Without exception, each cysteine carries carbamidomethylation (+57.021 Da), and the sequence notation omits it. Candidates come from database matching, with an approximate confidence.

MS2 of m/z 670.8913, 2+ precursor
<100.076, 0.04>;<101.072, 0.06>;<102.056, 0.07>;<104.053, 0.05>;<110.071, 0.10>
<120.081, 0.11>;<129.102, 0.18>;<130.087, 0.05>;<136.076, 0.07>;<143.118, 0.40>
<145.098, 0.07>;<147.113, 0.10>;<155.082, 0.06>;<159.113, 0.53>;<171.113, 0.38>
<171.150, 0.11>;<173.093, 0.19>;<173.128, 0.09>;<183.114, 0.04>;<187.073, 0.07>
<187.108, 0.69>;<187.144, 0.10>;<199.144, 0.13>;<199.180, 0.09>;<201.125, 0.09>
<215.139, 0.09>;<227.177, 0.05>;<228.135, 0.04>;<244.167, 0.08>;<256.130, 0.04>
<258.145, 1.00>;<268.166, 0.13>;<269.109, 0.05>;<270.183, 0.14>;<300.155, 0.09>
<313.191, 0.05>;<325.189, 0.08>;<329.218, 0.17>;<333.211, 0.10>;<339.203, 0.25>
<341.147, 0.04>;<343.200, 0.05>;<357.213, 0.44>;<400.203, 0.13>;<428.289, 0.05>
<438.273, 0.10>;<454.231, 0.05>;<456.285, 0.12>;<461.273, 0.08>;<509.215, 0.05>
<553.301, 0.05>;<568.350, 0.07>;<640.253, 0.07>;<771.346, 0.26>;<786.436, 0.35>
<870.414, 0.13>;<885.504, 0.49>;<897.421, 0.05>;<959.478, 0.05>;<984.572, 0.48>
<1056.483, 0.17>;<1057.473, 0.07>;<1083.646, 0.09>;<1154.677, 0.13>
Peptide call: SVAVVVDPIQSVK - 0.99
Modified residues: none; Elemental formula: C60H105N15O19; Calculated monoisotopic mass: 1339.7711 Da; Mass error: -2.3 ppm; Bond coverage: 8 of 12; Precursor neutral mass: 1339.768 Da
Fragment annotation:
y1: 147.113
y3: 333.211
y4: 461.273
y7: 786.436
y8: 885.504
y9: 984.572
y10: 1083.646
y11: 1154.677
b2: 187.108
b3: 258.145
b4: 357.213
b5: 456.285
y1-H2O: 129.102
y1-NH3: 130.087
b4-H2O: 339.203
b5-H2O: 438.273
a2: 159.113
a4: 329.218
a5: 428.289
int. VA-CO: 143.118
int. VA: 171.113
int. VV-CO: 171.150
int. VV: 199.144
int. VAV: 270.183
int. DPIQ: 454.231
Q immonium: 101.072

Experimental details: The analysed material came from Marchantia polymorpha. Proteins were subjected to digestion with trypsin. Mass spectrometer Q Exactive, fragmentation HCD.